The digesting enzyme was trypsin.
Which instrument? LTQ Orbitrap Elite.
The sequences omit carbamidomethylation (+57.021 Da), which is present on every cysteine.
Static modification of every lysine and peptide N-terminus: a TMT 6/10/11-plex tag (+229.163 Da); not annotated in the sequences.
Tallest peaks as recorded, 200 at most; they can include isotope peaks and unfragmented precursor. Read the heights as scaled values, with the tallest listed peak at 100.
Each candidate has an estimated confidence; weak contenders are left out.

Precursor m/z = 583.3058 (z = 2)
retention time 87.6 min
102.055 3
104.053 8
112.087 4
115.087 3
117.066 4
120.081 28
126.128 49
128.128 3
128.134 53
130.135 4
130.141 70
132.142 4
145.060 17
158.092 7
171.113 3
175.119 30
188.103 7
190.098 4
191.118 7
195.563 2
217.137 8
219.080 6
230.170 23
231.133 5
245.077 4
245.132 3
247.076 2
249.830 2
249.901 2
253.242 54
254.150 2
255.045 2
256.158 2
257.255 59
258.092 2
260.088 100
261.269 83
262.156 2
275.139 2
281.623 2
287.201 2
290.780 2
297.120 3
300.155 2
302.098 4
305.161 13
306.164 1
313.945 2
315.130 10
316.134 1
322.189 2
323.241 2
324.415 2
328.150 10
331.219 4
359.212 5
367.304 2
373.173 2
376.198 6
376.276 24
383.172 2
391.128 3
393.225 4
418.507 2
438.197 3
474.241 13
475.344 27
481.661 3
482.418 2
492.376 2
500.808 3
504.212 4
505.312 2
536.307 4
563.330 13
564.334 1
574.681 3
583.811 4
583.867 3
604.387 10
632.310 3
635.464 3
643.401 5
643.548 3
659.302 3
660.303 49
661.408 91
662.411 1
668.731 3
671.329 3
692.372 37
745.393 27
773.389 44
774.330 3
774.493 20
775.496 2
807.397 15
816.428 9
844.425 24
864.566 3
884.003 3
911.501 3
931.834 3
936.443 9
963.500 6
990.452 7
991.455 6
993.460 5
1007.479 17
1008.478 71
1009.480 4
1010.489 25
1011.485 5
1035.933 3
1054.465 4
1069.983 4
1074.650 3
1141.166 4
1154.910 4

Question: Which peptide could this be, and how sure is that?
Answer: EDEGIAFR, probability 0.99

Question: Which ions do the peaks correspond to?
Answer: 130.141: reporter ion; 128.134: reporter ion; 126.128: reporter ion; 660.303: b4; 773.389: b5; 692.372: y6; 175.119: y1; 120.081: immonium F; 745.393: a5; 844.425: b6; 230.170: intact tag; 807.397: y7; 563.330: y5; 474.241: b2; 305.161: y2-NH3; 816.428: a6; 158.092: y1-NH3; 376.198: y3-NH3; 359.212: b1; 302.098: int. DEG; 393.225: y3; 130.135: reporter ion; 112.087: immonium R-NH3; 331.219: a1; 632.310: a4; 128.128: reporter ion; 102.055: immonium E; 300.155: int. EGI; 322.189: y2; 564.334: y5 isotope; 306.164: y2-NH3 isotope